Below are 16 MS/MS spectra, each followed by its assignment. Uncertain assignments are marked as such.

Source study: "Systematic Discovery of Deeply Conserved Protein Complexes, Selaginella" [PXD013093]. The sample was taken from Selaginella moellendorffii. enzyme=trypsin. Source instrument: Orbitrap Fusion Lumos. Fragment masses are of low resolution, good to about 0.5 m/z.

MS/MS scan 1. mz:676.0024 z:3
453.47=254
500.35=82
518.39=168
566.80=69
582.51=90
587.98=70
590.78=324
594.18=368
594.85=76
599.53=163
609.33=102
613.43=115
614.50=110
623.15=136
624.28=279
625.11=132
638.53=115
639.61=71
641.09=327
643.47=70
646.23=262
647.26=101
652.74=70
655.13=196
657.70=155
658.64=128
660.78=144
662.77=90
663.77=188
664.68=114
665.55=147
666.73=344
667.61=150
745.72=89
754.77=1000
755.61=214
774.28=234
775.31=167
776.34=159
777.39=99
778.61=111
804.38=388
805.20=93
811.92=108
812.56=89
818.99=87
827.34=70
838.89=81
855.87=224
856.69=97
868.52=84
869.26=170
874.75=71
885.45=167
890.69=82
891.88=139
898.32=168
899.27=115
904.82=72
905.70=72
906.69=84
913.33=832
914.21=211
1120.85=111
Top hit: GTMEVFIDNLPGHPDNIR via the M+1 peak
Confidence: 99%
Modified residues: none | Calculated mass: 2023.9786 Da | Order not shown by the fragments: G1-M3, F6-I7, N9-L10, G12-D15, N16-R18
Peak identities:
y8^2	453.47
b5	518.39
y10^2	566.80
b11^2	609.33
y11^2	624.28
b14^2 or y13^2	754.77
y14^2	804.38
b15^2	812.56
y15^2	868.52

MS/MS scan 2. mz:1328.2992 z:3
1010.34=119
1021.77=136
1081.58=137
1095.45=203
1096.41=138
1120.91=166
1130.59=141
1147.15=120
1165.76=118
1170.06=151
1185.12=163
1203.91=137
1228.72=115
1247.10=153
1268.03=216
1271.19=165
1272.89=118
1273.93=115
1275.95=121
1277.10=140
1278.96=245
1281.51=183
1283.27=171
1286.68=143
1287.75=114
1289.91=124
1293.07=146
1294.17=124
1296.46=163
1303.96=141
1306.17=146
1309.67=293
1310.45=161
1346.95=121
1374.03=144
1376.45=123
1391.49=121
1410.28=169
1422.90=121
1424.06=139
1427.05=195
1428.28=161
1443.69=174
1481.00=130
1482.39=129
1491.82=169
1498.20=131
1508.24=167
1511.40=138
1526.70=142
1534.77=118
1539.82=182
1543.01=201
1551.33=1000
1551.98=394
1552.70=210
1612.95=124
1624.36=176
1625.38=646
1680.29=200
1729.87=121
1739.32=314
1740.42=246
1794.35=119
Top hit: AFASQTQFPGEVYADPTHASFDAFQFVSGASTIFNPK via the M+2 peak
Confidence: 20%
Could also be: AFASQTQ[+0.9840]FPGEVYADPTHASFDAFQFVSGASTIFNPK via the M+1 peak 10%; AFASQTQFPGEVYADPTHASFDAFQ[+0.9840]FVSGASTIFNPK via the M+1 peak 10%; another sequence or form 60%
Peak identities (best match):
b19^2	1010.34
y10	1021.77
y11	1120.91
y12	1268.03
b13	1427.05
b27^2 or b14-17	1481.00
y14	1543.01
b15	1612.95

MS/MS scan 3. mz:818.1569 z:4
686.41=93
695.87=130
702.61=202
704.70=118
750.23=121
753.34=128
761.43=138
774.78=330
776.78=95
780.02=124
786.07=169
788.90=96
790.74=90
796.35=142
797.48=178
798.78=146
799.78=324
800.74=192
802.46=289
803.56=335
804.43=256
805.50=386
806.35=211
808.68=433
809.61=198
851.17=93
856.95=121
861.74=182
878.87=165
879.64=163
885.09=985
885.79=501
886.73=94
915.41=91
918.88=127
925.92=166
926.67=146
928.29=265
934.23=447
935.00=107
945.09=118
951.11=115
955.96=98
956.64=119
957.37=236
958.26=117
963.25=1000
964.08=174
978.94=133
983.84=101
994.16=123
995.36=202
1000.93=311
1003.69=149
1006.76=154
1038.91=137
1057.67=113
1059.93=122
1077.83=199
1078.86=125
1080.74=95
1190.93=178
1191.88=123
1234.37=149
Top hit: VGLLSFPQKEDGM[+15.9949]ELSKPYSNETGELIDR via the M+1 peak
Confidence: 95%
Modified residues: oxidation on M13 | Calculated mass: 3267.5969 Da | Order not shown by the fragments: V1-F6, P7-M13, L15-E22, T23-R29
Peak identities:
b14^2	774.78
y7	803.56
y15^2	861.74
y23^3	885.09
y16^2	925.92

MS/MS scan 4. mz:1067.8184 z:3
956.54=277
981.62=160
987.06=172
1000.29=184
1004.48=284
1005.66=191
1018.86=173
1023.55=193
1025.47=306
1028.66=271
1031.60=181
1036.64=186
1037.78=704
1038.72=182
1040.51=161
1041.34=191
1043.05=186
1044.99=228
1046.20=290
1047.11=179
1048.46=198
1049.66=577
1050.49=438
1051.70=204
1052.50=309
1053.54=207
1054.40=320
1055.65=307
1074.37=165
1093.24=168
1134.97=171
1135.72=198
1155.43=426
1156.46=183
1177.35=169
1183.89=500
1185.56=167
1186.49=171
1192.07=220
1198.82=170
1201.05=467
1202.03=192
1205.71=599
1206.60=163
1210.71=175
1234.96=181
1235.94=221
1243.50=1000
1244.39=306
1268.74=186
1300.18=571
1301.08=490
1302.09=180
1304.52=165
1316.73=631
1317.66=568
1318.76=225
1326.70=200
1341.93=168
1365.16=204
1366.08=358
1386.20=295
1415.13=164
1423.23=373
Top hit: EGGLDMIDTYVFWDGHEPSPGIYN[+0.9840]FQGR
Confidence: 40%
Could also be: EGGLDMIDTYVFWDGHEPSPGIYNFQ[+0.9840]GR 15%; EGGLDMIDTYVFWDGHEPSPGIYNFQGR via the M+1 peak 10%; another sequence or form 35%
Peak identities (best match):
y17^2	1004.48
y9	1052.50
y9 isotope	1053.54
y18^2	1054.40
y19^2	1135.72
y21^2	1243.50
y22^2	1300.18
y23^2	1366.08
y24^2	1423.23

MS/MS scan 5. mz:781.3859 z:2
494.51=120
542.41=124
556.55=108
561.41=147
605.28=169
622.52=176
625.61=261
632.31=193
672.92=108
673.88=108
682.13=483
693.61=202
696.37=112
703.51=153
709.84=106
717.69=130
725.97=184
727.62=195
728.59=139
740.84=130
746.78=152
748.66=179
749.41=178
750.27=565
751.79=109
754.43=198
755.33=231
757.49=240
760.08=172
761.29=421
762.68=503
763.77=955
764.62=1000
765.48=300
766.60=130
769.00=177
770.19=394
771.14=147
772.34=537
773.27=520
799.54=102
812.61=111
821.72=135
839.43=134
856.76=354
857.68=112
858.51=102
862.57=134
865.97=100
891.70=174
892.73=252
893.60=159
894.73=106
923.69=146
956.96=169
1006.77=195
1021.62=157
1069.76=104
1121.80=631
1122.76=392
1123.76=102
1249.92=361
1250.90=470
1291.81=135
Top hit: AGAIGAN[+0.9840]NQAAQSM[+15.9949]LK
Confidence: 85%
Could also be: AGAIGANNQ[+0.9840]AAQSM[+15.9949]LK 5%; AGAIGANN[+0.9840]QAAQSM[+15.9949]LK 5%
Modified residues: deamidation on N7 and oxidation on M14 | Calculated mass: 1560.7566 Da | Order not shown by the fragments: A1-G2, G5-A6, S13-K16
Peak identities (best match):
y4	494.51
b7	556.55
y5	622.52
y12^2	625.61
y13^2	682.13
y6	693.61
y14^2	717.69
y7	764.62
y7 isotope	765.48
prec-18^2	772.34
y8	892.73
y8 isotope	893.60
b11-17	923.69
y9	1006.77
y10	1121.80
y10 isotope	1122.76
y12	1249.92

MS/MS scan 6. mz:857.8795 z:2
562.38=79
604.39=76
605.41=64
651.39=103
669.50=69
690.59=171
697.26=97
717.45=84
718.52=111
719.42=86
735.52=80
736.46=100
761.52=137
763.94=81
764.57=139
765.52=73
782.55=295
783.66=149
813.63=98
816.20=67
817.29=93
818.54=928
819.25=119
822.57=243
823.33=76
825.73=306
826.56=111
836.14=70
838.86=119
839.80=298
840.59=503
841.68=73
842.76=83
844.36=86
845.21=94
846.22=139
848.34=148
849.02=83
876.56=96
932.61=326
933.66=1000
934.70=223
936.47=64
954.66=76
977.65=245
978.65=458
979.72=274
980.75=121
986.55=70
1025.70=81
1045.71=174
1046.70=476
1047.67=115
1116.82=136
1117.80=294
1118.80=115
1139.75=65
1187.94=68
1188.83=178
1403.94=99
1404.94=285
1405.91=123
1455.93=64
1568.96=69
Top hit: YM[+15.9949]SEAALGDAN[+0.9840]EDAIK
Confidence: 85%
Could also be: another sequence or form 15%
Modified residues: oxidation on M2 and deamidation on N11 | Calculated mass: 1713.7403 Da | Order not shown by the fragments: Y1-M2, S3-E4, N11-A14
Peak identities:
b6-18	651.39
b6	669.50
y6	690.59
y7	761.52
b7-18	764.57
b7	782.55
b7 isotope	783.66
prec-18^2	849.02
y8	876.56
y9	933.66
y9 isotope	934.70
b9-18	936.47
b9	954.66
b10	1025.70
y10	1046.70
y10 isotope	1047.67
y11	1117.80
y11 isotope	1118.80
y12	1188.83
y14	1404.94
y14 isotope	1405.91
b14	1455.93
b15	1568.96

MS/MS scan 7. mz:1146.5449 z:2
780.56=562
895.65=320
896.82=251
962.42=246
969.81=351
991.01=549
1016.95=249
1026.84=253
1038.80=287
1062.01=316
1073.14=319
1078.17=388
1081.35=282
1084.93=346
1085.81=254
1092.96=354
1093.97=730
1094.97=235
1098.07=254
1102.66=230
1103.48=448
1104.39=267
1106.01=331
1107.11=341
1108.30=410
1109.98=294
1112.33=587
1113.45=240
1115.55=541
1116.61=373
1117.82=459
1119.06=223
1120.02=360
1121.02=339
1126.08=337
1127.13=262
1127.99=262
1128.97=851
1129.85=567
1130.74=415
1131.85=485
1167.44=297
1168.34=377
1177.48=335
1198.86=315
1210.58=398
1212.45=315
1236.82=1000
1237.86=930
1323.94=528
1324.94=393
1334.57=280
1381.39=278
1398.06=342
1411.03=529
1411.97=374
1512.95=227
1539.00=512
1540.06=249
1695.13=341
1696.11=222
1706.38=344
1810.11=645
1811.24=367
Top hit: GLAAGLN[+0.9840]GVQSSPMIDGEGFDGAK
Confidence: 70%
Could also be: another sequence or form 30%
Peak identities:
y8	780.56
y9	895.65
y19^2	962.42
b11	969.81
b12-18	1038.80
y12	1236.82
y12 isotope	1237.86
y13	1323.94
y13 isotope	1324.94
b15	1398.06
y14	1411.03
y14 isotope	1411.97
b16	1512.95
y15	1539.00
y15 isotope	1540.06
y17	1695.13
y17 isotope	1696.11
y18	1810.11
y18 isotope	1811.24

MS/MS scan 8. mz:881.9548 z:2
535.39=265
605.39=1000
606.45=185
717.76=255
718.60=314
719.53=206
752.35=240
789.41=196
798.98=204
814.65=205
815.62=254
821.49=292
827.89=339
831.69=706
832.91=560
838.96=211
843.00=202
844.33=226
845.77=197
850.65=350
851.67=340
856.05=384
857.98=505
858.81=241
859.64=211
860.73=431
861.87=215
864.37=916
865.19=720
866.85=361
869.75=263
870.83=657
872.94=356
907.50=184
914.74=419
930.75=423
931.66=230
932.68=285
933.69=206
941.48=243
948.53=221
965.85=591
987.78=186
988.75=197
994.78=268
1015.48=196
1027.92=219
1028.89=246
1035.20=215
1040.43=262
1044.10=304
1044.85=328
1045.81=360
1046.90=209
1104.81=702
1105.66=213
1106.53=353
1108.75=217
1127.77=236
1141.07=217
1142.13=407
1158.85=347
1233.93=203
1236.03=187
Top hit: no confident match

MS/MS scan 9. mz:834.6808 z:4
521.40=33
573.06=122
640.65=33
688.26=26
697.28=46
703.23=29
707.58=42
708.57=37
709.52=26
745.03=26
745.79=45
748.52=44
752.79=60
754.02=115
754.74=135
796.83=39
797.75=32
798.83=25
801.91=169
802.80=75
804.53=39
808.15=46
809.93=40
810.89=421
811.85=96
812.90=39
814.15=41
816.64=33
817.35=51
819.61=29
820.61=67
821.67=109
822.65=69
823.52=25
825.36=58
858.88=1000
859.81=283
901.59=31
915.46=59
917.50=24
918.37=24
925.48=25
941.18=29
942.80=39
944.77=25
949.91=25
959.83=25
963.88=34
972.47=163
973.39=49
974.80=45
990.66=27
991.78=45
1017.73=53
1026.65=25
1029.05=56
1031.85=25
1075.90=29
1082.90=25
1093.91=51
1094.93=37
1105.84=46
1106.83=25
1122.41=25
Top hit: EGVQTAISHGLWLNIPDYDAPTQ[+0.9840]LVKPSER
Confidence: 55%
Could also be: EGVQTAISHGLWLN[+0.9840]IPDYDAPTQLVKPSER 15%; another sequence or form 30%
Peak identities (best match):
y15^3	573.06
b14^2	754.02
b15^2	810.89
y15^2 or b16^2	858.88
y17^2	972.47

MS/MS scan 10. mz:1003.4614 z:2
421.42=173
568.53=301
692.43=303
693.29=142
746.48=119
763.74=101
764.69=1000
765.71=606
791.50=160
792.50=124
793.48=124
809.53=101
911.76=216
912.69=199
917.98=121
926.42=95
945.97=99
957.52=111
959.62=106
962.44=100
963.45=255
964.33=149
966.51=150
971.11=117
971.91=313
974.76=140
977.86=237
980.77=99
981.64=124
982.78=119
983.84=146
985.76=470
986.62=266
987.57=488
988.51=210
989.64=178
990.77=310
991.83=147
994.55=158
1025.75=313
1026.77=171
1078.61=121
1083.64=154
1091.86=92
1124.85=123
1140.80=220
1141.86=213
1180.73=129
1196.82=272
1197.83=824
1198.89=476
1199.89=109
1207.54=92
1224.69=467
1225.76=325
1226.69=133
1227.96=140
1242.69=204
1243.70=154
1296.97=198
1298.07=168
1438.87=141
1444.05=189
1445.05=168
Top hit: EGNFDM[+15.9949]VGNN[+0.9840]FPVFFVR
Confidence: 55%
Could also be: EGNFDM[+15.9949]VGN[+0.9840]NFPVFFVR 40%
Peak identities (best match):
y3	421.42
y4	568.53
b6-18	692.43
b6-18 isotope	693.29
y6	764.69
y6 isotope	765.71
b7-18	791.50
b7	809.53
y7	911.76
prec-18^2	994.55
y8	1026.77
b10-17	1078.61
y9	1140.80
y10	1197.83
y10 isotope	1198.89
b11-18	1224.69
b11-18 isotope	1225.76
b11	1242.69
b11 isotope	1243.70
y11	1296.97
y11 isotope	1298.07
b13	1438.87
y12	1444.05
y12 isotope	1445.05

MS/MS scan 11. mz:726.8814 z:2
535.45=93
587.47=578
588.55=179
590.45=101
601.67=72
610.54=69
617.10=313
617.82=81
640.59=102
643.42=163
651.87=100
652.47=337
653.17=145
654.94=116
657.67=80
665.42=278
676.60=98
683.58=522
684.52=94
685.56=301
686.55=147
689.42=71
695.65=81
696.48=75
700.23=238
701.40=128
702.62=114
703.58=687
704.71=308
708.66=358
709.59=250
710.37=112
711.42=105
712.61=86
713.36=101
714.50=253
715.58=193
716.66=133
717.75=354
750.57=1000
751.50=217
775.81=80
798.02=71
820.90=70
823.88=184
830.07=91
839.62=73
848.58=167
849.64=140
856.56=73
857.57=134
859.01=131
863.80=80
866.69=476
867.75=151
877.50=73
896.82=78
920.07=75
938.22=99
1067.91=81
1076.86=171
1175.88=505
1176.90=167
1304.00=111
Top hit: ASVGAGFIYPLVGAM
Confidence: 99%
Modified residues: none | Calculated mass: 1451.7483 Da | Order not shown by the fragments: A1-F7, P10-L11, G13-A14
Peak identities:
y6	587.47
y6 isotope	588.55
b7	590.45
b8-18	685.56
b8-18 isotope	686.55
b8	703.58
b8 isotope	704.71
prec-18^2	717.75
y7	750.57
y7 isotope	751.50
b9-18	848.58
y8	863.80
b9	866.69
b9 isotope	867.75
b11	1076.86
b12	1175.88
b12 isotope	1176.90
b14	1304.00

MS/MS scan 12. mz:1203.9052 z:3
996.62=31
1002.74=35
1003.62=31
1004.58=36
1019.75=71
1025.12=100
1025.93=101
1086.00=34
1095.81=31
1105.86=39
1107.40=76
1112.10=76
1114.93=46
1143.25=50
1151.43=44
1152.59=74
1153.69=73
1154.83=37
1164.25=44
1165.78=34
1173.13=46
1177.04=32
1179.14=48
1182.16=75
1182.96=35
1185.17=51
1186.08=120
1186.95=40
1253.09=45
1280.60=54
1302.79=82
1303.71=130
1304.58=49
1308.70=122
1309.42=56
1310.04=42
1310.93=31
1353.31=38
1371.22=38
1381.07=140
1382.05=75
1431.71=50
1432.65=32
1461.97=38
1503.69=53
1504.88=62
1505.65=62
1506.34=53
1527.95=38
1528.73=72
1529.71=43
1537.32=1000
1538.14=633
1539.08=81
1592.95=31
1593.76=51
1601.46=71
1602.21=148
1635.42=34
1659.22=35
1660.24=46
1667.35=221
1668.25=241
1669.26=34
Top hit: no reliable match

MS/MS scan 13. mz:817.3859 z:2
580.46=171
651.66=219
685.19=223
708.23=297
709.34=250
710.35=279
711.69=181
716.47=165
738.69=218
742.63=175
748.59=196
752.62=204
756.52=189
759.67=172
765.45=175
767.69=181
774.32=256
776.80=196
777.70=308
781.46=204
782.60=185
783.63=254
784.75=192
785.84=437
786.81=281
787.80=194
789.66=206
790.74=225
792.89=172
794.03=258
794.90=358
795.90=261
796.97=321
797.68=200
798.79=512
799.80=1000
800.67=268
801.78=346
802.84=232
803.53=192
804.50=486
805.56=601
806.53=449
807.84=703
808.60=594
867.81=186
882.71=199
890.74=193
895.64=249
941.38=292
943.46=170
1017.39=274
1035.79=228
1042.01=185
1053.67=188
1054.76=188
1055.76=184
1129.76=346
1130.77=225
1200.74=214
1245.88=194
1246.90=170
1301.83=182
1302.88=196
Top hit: AFLTADM[+15.9949]ESAYLER via the M+1 peak
Confidence: 99%
Modified residues: oxidation on M7 | Calculated mass: 1631.7501 Da | Order not shown by the fragments: F2-A5, D6-A10, Y11-R14
Peak identities:
y4	580.46
y13^2	781.46
prec-18^2	807.84
y9	1129.76
y9 isotope	1130.77

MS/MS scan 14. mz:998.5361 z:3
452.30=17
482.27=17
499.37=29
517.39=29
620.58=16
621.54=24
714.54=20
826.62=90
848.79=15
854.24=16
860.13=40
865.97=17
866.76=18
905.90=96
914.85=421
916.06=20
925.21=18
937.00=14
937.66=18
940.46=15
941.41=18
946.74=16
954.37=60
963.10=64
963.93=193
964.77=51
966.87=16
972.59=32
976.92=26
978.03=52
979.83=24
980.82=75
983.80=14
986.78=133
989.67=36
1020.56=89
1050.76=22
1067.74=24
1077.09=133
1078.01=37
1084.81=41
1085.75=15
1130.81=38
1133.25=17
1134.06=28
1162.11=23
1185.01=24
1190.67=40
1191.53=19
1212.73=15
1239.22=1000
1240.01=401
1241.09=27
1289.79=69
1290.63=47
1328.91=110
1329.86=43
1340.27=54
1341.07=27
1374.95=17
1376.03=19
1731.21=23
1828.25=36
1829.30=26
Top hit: ANETTPGGILLPVTSQ[+0.9840]TKPQGGEVVAVGSGK
Confidence: 65%
Could also be: ANETTPGGILLPVTSQTKPQ[+0.9840]GGEVVAVGSGK 20%; another sequence or form 15%
Peak identities (best match):
b5	517.39
y26^3	826.62
b18^2	905.90
y20^2	963.93
y21^2	1020.56
b11	1067.74
y22^2	1077.09
b23-18^2	1130.81
y24^2	1162.11
y25^2	1190.67
y26^2	1239.22
y27^2	1289.79
y28^2	1340.27

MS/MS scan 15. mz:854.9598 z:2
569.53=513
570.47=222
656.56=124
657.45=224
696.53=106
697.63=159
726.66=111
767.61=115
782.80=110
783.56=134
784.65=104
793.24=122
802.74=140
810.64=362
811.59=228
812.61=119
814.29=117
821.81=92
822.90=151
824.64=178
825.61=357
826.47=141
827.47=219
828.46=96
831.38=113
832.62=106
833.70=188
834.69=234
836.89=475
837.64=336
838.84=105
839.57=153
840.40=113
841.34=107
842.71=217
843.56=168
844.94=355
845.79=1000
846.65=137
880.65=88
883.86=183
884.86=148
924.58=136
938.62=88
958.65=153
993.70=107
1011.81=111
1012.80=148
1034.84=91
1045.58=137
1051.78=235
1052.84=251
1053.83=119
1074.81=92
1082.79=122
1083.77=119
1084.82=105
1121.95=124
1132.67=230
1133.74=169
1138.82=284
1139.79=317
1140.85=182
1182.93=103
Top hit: no peptide assigned

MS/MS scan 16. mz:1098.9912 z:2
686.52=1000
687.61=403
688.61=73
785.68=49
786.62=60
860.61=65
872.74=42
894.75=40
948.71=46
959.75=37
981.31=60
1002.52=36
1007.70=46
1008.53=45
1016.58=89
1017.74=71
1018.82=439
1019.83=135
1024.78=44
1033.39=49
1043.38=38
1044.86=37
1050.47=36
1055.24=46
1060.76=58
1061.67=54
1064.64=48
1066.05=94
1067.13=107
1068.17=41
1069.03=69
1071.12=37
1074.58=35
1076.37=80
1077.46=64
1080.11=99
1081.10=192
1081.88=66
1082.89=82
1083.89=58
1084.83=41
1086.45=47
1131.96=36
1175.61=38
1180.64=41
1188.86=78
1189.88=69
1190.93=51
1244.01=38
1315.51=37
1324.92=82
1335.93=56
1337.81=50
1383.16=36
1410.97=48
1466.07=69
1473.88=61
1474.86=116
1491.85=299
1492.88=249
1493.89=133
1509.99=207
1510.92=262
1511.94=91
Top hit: TEEELEEFGDGSSVPQNTAR via the M+2 peak
Confidence: 80%
Could also be: another sequence or form 20%
Peak identities:
y6	686.52
y6 isotope	687.61
y7	785.68
b7	860.61
y8	872.74
y9	959.75
b8	1007.70
y10	1016.58
y10 isotope	1017.74
b9	1064.64
y12	1188.86
y12 isotope	1189.88
y13	1335.93
b14-18	1491.85
b14-18 isotope	1492.88
b14	1509.99